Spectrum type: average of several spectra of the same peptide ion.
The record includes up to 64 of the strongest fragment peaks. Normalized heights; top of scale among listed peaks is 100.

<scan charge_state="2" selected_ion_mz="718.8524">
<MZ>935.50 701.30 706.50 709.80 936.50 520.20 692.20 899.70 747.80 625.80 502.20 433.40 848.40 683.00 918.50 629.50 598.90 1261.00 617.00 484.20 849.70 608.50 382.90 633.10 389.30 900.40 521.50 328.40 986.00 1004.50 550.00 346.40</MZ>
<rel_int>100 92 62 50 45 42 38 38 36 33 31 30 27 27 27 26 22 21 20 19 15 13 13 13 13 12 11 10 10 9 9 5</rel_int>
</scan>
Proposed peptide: VSTDVSTNISSNGR
Estimated confidence: high, 99%
Calculated monoisotopic mass: 1435.6903 Da | Explained intensity: 50% | Stretches of unproven order: V1-S2, T3-V5, T7-N8, N12-R14
Fragment matches:
* 935.50 = y9
* 709.80 = precursor-H2O^2
* 936.50 = y9 13C
* 520.20 = y5
* 625.80 = y12^2
* 502.20 = b5
* 433.40 = y4
* 848.40 = y8
* 918.50 = y9-NH3
* 617.00 = y12-H2O^2
* 484.20 = b5-H2O
* 633.10 = y6
* 900.40 = b9-NH3
* 1004.50 = b10
* 346.40 = y3

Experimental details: The sample originates from Schizosaccharomyces pombe. Spectra were acquired by CID fragmentation. Expect fragment mass errors of up to 0.5 m/z.